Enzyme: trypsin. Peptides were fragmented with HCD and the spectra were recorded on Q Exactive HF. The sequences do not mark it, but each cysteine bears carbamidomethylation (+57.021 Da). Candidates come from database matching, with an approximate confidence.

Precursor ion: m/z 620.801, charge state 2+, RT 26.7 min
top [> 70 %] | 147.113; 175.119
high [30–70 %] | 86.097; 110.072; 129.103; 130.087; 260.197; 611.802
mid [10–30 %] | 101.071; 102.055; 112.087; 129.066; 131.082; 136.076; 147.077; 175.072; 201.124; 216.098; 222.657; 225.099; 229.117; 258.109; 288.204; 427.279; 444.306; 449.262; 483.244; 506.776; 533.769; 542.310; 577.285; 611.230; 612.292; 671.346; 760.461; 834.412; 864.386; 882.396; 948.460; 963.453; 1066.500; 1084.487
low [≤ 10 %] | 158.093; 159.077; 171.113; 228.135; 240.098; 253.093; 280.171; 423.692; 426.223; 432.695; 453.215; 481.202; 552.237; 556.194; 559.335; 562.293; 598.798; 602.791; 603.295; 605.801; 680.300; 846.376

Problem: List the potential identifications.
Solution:
- SSTNYEDIRR | almost certain, 98%

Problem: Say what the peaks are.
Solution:
175.119  y1
86.097  imm. L/I
611.802  parent-H2O(2+)
175.072  b2
136.076  imm. Y
112.087  imm. R-NH3
533.769  y8(2+)
444.306  y3
612.292  parent-NH3(2+)
671.346  y5-NH3
258.109  b3-H2O
147.077  a2
216.098  internal-TN
834.412  y6-NH3
427.279  y3-NH3
102.055  imm. E
542.310  y4-NH3
483.244  y7(2+)
948.460  y7-NH3
577.285  y9(2+)
426.223  y6(2+)
559.335  y4
158.093  y1-NH3
Likely interfering peptide: VEDHAQTTVIK, 2+, precursor 620.83. Ions: y1 147.113, b2 229.117, y2 260.197, b4 481.202, b6 680.300, y7 760.461, b8 882.396